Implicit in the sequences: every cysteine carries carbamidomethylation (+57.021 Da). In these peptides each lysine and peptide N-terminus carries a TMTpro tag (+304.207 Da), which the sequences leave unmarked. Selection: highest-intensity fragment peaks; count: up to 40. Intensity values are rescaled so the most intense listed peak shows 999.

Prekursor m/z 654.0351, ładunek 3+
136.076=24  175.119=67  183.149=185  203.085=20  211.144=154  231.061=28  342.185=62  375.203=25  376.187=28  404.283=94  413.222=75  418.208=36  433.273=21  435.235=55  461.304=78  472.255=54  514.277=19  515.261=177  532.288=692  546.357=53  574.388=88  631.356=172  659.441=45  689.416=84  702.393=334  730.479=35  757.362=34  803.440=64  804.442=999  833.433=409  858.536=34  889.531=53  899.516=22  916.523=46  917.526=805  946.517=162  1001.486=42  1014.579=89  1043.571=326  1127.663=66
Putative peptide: VGLDDLPLMAVPPYR
How sure: 99%
Theoretical neutral mass: 1959.0824 Da; Precursor mass error: +0.5 ppm; Intensity explained: 92%; Source protein: Tetratricopeptide repeat protein 7B (Ttc7b, A0A8I6A7F1); Residues: 123-137; Order not shown by the fragments: P13-Y14
Peak identities:
804.442 → b5
917.526 → b6
532.288 → y4
833.433 → y7
702.393 → y6
1043.571 → y9
183.149 → internal LP-CO
515.261 → y4-NH3
631.356 → y5
946.517 → y8
211.144 → internal LP
404.283 → b1
1014.579 → b7
574.388 → b3
689.416 → b4
461.304 → b2
413.222 → internal PLMA
175.119 → y1
1127.663 → b8
342.185 → internal PLM
435.235 → y3
889.531 → a6
418.208 → y3-NH3
231.061 → internal DD
136.076 → imm Y
899.516 → b6-H2O
203.085 → internal MA
514.277 → y4-H2O

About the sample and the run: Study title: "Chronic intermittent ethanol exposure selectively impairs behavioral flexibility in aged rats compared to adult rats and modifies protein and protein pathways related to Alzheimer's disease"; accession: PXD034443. The sample originates from Rattus norvegicus. The sample: material: hippocampus; time: aged (70 weeks old at start); tmt mix: ethanol gavage and water gavage rats; fraction: 9. enzyme=trypsin. Instrument of acquisition: Q Exactive HF.